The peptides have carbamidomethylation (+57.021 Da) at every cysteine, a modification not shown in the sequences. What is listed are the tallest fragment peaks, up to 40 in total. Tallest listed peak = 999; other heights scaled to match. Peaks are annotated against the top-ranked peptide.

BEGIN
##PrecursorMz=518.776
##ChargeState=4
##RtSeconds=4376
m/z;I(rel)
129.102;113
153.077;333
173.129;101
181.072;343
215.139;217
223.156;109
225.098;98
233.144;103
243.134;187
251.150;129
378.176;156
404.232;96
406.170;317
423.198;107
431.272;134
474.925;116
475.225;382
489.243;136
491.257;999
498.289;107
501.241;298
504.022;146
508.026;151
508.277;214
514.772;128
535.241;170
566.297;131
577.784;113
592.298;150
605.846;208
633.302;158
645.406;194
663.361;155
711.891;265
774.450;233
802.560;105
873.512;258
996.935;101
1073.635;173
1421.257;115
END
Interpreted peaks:
y3+ 431.272
y5+ 645.406
y6+ 774.450
y7+ 873.512
y9+ 1073.635
y10++ 605.846
y10+++ 404.232
y11++ 663.361
y12++ 711.891
y12+++ 474.925
b1+ 181.072
b3+ 423.198
y1-H2O+ 129.102
b5-NH3+ 633.302
b9-NH3++ 535.241
a1+ 153.077
Proposed sequence: [Carbamyl]-HLEINPDHSIVETLRQK [80%]
Measured neutral mass: 2071.075 Da

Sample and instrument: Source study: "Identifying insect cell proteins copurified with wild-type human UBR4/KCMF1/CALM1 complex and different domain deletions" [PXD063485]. Species of origin: Trichoplusia ni. Sample conditions: strain: High Five cells; material: purified recombinant human UBR4/KCMF1/CALM1 complex with copurified insect proteins; extract: HisTrap affinity and size-exclusion purification. The protein sample was treated with trypsin for digestion. MS2 spectra: HCD, acquired on Orbitrap Exploris 480.